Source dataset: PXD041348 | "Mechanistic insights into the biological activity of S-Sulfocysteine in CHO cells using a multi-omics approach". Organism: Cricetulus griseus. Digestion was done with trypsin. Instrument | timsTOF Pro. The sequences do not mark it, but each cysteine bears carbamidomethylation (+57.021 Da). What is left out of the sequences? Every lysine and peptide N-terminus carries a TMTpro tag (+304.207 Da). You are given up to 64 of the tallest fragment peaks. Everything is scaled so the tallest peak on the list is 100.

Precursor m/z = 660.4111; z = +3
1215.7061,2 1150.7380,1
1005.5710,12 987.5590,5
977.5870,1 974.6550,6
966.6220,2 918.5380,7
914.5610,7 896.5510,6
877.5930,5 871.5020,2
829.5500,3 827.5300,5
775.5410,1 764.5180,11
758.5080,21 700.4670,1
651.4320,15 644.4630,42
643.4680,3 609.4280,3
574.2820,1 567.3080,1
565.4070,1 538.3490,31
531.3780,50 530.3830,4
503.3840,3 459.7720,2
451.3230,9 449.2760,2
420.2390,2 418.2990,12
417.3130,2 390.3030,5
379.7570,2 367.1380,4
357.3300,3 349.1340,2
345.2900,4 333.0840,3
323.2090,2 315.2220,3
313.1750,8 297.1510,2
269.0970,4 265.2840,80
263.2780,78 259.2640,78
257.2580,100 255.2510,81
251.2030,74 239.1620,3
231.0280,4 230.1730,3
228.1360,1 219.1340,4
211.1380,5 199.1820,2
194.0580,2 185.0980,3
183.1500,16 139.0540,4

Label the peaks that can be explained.
451.3230 (y1), 538.3490 (y2), 651.4320 (y3), 764.5180 (y4), 877.5930 (y5), 974.6550 (y6), 418.2990 (b1), 531.3780 (b2), 644.4630 (b3), 758.5080 (b4), 918.5380 (b5), 1005.5710 (b6), 1215.7061 (b8), 987.5590 (b6-H2O), 390.3030 (a1), 503.3840 (a2)

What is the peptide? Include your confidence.
LIINCSPLLISK - near certain

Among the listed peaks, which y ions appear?
y1, y2, y3, y4, y5 and y6.

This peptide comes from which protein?
DEAH-box helicase 32 (putative) (A0A8C2MA27), residues 220 to 231 (shared; other genes: 2).